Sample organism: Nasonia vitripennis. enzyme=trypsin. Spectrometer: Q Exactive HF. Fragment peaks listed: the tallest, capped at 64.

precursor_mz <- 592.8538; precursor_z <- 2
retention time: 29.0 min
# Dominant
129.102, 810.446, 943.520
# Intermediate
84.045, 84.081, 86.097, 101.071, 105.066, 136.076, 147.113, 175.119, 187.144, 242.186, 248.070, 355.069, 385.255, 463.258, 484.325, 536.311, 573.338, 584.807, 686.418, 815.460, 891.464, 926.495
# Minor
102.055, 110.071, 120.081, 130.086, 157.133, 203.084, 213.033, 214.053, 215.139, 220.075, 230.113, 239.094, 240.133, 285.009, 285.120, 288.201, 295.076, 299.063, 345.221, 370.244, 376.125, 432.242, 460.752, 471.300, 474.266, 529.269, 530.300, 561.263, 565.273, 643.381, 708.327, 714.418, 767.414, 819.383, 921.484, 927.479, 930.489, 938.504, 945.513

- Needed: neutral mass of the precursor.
  1183.693 Da, which is the difference m/z − 1.00728 multiplied by 2.

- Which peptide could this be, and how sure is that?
  IKQEIVEAVR
Est. probability: 0.99
Could also be: n/a

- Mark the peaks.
  943.520 is y8 | 86.097 is imm L/I | 101.071 is imm Q | 536.311 is y9++ | 84.081 is imm K-NH3 | 815.460 is y7 | 242.186 is b2 | 175.119 is y1 | 84.045 is imm E-H2O | 686.418 is y6 | 573.338 is y5 | 463.258 is y8-H2O++ | 926.495 is y8-NH3 | 370.244 is b3 | 474.266 is y4 | 345.221 is y3 | 102.055 is imm E
Likely also present: SC(+57.02)QPNDVPLR (2+), giving 248.070 is b2 | 288.201 is y2 | 376.125 is b3 | 385.255 is y3 | 484.325 is y4 | 810.446 is y7 | 938.504 is y8